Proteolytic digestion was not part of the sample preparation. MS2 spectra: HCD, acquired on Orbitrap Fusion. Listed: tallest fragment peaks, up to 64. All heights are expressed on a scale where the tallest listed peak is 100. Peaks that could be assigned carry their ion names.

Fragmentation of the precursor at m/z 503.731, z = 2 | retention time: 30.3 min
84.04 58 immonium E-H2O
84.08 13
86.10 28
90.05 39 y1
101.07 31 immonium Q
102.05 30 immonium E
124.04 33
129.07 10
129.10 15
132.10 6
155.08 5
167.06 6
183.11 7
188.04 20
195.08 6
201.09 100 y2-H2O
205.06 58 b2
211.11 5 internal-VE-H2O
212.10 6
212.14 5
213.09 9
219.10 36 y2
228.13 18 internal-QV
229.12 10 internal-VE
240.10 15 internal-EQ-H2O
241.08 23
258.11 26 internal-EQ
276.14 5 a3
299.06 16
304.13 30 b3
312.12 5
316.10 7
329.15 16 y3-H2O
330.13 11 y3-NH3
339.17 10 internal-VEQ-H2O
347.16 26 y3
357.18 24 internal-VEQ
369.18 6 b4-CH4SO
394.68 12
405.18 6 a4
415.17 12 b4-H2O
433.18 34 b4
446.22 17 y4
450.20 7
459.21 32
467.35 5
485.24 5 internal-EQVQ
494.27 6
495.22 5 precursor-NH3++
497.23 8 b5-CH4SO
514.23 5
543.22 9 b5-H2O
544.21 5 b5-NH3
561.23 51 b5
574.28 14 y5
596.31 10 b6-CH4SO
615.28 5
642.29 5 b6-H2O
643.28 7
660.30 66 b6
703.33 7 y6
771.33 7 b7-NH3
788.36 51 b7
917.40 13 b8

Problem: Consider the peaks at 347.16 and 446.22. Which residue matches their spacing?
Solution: Gap 99.06: valine (V), residue mass 99.07.

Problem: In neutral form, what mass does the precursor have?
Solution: 1005.447 Da; that is (m/z − 1.00728) times 2.

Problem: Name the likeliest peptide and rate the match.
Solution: GM[Oxidation]VEQVQEA (prob. 99%)

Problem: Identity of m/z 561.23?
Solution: m/z 561.23 is b5: the first 5 residues (GMVEQ), charge 1+.